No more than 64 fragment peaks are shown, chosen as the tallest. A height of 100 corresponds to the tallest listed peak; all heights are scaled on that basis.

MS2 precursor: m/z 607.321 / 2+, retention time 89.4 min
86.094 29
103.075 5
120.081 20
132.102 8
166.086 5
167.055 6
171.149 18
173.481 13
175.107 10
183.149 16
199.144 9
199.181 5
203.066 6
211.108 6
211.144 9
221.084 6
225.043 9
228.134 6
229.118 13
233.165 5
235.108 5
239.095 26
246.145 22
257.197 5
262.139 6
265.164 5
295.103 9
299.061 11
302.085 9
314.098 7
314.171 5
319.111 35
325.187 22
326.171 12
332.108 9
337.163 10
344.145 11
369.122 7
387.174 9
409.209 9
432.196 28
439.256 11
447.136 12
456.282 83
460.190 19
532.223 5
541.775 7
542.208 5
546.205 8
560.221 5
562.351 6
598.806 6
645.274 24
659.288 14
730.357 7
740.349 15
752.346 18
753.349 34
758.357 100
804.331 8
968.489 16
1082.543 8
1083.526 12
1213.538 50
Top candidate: VVDSEDLPLNI
Posterior probability: 0.65
Other contenders: VVDSEDIPLNL, probability 0.35
Annotation, taking the likeliest candidate: 86.094 is Imm-L/I; 132.102 is y1; 171.149 is a2; 199.144 is b2; 228.134 is y2-H2O; 229.118 is y2-NH3; 246.145 is y2; 314.098 is internal DSE-H2O; 314.171 is b3; 325.187 is internal PLN; 326.171 is internal DLP; 332.108 is internal DSE; 439.256 is y4-NH3; 447.136 is internal DSED; 456.282 is y4; 598.806 is prec-NH3(2+); 645.274 is b6; 730.357 is a7; 740.349 is b7-H2O; 758.357 is b7; 968.489 is b9; 1082.543 is b10

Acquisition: Origin (species): Homo sapiens. Conditions of this sample: run type: fraction series; strain: SK-N-MC expressing HLA-A*02:01; material: cells; health: Ewing sarcoma; treatment: untreated; extract: HLA class I peptides (bb7.2 immunoprecipitation); fraction: 5. Protease: none. The instrument in this experiment was Orbitrap Fusion.